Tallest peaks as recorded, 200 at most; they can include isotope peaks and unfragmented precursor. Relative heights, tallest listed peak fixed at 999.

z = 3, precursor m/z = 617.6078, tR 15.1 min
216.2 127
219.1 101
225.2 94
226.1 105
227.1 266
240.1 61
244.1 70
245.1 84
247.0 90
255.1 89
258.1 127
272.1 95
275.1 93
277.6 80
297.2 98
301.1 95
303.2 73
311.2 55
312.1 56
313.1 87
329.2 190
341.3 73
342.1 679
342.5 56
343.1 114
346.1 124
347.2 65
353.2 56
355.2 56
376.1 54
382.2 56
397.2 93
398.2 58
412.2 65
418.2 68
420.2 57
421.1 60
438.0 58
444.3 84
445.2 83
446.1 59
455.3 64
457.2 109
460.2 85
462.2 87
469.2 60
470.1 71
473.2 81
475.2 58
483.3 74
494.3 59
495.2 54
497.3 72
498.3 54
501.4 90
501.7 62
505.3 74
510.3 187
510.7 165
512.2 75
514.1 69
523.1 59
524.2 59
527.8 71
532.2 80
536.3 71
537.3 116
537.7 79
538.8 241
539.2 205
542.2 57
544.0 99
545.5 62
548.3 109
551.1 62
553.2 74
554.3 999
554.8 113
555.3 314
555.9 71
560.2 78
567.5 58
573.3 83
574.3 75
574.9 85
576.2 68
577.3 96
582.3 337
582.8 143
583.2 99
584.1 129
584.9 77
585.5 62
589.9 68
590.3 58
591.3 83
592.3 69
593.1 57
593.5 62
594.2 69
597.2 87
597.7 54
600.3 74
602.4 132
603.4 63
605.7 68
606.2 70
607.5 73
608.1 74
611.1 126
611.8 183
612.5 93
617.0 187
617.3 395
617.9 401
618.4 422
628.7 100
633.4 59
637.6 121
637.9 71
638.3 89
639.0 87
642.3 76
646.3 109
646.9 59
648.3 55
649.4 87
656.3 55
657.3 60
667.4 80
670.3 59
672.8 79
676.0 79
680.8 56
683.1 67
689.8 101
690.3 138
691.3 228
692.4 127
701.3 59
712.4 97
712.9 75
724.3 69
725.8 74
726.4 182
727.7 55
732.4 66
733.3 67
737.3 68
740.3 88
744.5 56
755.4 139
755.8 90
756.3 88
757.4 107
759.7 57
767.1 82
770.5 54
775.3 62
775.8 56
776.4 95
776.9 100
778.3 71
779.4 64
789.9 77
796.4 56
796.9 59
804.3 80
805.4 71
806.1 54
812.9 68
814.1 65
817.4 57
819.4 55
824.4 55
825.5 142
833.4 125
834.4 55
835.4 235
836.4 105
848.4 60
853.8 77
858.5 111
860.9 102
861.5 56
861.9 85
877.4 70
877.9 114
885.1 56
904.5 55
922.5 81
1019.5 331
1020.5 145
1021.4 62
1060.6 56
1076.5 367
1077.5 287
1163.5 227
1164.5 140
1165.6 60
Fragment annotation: y2 272.1 | y3 329.2 | y4 457.2 | y5 554.3 | y6 691.3 | y7 778.3 | y8 835.4 | y9 922.5 | y10 1019.5 | y10^2+ 510.3 | y11 1076.5 | y11^2+ 538.8 | y12 1163.5 | y12^2+ 582.3 | y13^2+ 646.3 | y14^2+ 689.8 | y15^2+ 755.4 | b2 227.1 | b3 342.1 | b4 473.2 | b5 560.2 | b7 775.3 | b13^2+ 649.4 | b11^2+ or y5-17 537.3 | y6 13C 692.4 | y8 13C 836.4 | y10 13C 1020.5 | y11 13C 1077.5 | y12 13C 1164.5
What it could be: {"PEDMSQSGPSGSHPQGPR": "99%"}
Molecular formula: C74H115N25O29S
Monoisotopic mass: 1849.8013 Da
Precursor error: +0.1 ppm
Explained intensity: 30%
Bond coverage: 15 of 17
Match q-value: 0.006
From protein: Ribosomal RNA processing protein 1 homolog B (RRP1B, Q14684)
Protein positions: 494-511
Organism: Homo sapiens
Measured neutral mass: 1849.802 Da
Termini: one end was not made by the enzyme
Order taken from the database: P1-E2, P17-R18

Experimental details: Sample source (organism): Homo sapiens. Conditions of this sample: strain: HEK293A; material: cells; genotype: co-transfected NTD-RRP1B and CTD-PP1g split TurboID; treatment: biotin labeling; time: 4 h biotin labeling; extract: streptavidin affinity purification, on-bead digestion. Digestion protease: trypsin. Fragmentation by HCD; spectra measured on LTQ Orbitrap. The fragment scans are low resolution (about ±0.5 m/z).